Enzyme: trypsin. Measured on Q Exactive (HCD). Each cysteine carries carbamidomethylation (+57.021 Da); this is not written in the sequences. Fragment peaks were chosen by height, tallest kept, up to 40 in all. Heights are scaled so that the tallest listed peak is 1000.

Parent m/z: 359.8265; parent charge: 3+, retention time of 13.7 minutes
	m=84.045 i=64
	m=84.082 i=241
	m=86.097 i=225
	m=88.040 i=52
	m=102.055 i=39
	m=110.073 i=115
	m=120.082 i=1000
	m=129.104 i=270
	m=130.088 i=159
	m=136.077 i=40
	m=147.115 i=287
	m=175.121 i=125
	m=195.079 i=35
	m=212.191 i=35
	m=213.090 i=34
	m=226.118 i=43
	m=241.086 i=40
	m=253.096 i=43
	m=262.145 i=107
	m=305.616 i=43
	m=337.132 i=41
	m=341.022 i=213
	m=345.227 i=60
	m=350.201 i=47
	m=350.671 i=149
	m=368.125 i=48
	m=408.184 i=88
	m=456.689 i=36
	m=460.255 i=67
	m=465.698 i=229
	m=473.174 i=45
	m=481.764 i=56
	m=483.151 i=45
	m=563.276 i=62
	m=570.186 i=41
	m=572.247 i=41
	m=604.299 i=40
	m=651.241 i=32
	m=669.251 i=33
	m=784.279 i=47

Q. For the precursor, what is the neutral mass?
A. Result 1076.458 Da; calc: (m/z − 1.00728) × 3.

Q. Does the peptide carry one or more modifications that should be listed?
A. The answer is no.

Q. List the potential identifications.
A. FDDHDSVDK (firm, 99%)

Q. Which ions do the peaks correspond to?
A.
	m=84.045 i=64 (n/a)
	m=84.082 i=241 (immonium K-NH3)
	m=86.097 i=225 (n/a)
	m=88.040 i=52 (immonium D)
	m=102.055 i=39 (n/a)
	m=110.073 i=115 (immonium H)
	m=120.082 i=1000 (immonium F)
	m=129.104 i=270 (y1-H2O)
	m=130.088 i=159 (y1-NH3)
	m=136.077 i=40 (n/a)
	m=147.115 i=287 (y1)
	m=175.121 i=125 (n/a)
	m=195.079 i=35 (n/a)
	m=212.191 i=35 (n/a)
	m=213.090 i=34 (n/a)
	m=226.118 i=43 (n/a)
	m=241.086 i=40 (n/a)
	m=253.096 i=43 (internal DH)
	m=262.145 i=107 (y2)
	m=305.616 i=43 (n/a)
	m=337.132 i=41 (n/a)
	m=341.022 i=213 (n/a)
	m=345.227 i=60 (n/a)
	m=350.201 i=47 (n/a)
	m=350.671 i=149 (y6(2+))
	m=368.125 i=48 (internal DDH)
	m=408.184 i=88 (y7(2+))
	m=456.689 i=36 (y8-H2O(2+))
	m=460.255 i=67 (n/a)
	m=465.698 i=229 (y8(2+))
	m=473.174 i=45 (n/a)
	m=481.764 i=56 (n/a)
	m=483.151 i=45 (internal DDHD)
	m=563.276 i=62 (y5)
	m=570.186 i=41 (n/a)
	m=572.247 i=41 (n/a)
	m=604.299 i=40 (n/a)
	m=651.241 i=32 (n/a)
	m=669.251 i=33 (n/a)
	m=784.279 i=47 (n/a)

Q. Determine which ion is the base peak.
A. The peak at m/z 120.082 comes from immonium F, that is, the immonium ion of phenylalanine.

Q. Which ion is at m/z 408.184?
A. The peak at m/z 408.184 is assigned to y7(2+), which represents the last 7 residues (DHDSVDK), charge 2+.

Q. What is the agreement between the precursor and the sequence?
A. The theoretical value, m/z 359.8210, yields a relative error of +15.4 ppm.

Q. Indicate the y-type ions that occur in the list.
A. y1, y2, y5, y6, y7 and y8.